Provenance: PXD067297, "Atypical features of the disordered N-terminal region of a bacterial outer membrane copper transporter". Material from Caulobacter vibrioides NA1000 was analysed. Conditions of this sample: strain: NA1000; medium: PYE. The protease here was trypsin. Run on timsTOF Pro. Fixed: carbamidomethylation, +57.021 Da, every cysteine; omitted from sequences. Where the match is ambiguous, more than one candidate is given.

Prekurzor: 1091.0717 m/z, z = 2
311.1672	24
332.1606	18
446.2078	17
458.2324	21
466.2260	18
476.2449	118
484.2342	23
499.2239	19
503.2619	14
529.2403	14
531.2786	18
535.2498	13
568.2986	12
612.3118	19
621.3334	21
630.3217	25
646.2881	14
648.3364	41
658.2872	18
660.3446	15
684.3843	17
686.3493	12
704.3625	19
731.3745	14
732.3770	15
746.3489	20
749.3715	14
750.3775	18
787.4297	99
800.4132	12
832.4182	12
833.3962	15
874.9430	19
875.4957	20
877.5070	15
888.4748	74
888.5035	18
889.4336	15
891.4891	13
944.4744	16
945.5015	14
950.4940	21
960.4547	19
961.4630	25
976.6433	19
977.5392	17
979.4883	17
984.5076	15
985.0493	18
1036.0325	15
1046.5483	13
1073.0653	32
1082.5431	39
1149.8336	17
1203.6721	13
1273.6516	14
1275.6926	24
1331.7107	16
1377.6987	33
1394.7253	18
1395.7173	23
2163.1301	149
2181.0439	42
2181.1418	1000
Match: ITAFNTTTGAITTTPTISDVR, probable
Elemental formula: C94H157N25O34 | Mass error: -1.7 ppm | Intensity explained: 64% | Bonds covered: 8 of 20 | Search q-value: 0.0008 | Source protein: TonB-dependent outer membrane receptor ChvT (chvT, A0A0H3CCA6) | Position in protein: 453-473 | Observed mass: 2180.129 Da | Termini: one end was not made by the enzyme | Stretches of unproven order: I1-F4, N5-T6, G9-A10, I11-T13, P15-I17, S18-R21
Identified fragments: y4-18 458.23, y4 476.24, b6-18 630.32, b6 648.34, b7-18 731.37, b7 749.37, y7 787.43, b8-18 832.42, b8-17 833.40, y17(2+) 874.94, y8 888.47, b9-18 889.43, b10-17 961.46, precursor-17(2+) 1082.54, y11 1203.67, y13 1331.71, b14-17 1377.70, b14 1394.73, b14 M+1 1395.72, precursor 2181.14